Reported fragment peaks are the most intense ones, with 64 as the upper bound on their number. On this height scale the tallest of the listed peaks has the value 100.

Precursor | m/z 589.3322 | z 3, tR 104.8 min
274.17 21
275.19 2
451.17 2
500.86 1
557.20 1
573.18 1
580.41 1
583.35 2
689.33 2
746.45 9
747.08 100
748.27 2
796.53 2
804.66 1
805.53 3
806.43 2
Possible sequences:
1. [+229.1629]-AGK[+229.1629]GEVTFEDVR | 0.90
Modified residues: a TMT 6/10/11-plex tag on the N-terminus and a TMT 6/10/11-plex tag on K3
Elemental formula: C72[13C]8H130N18[15N]2O24
Calculated mass: 1764.9776 Da
Matched intensity: 81%
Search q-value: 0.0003
Taxon: Rattus norvegicus
Observed mass: 1764.975 Da
Stretches of unproven order: A1-E5, V6-D10, V11-R12
What each peak is: {"274.17": "y2", "451.17": "b5++", "747.08": "b10++"}

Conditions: Sample origin: Rattus norvegicus. Experimental condition: strain: Han Wistar (RjHan:WI); time: 12 weeks on diet; diet: CDAA and CSAA animals mixed in one TMT plex. The proteins were cleaved with trypsin. Spectra from Orbitrap Fusion Lumos, fragmentation method CID. Fragment masses are of low resolution, good to about 0.5 m/z.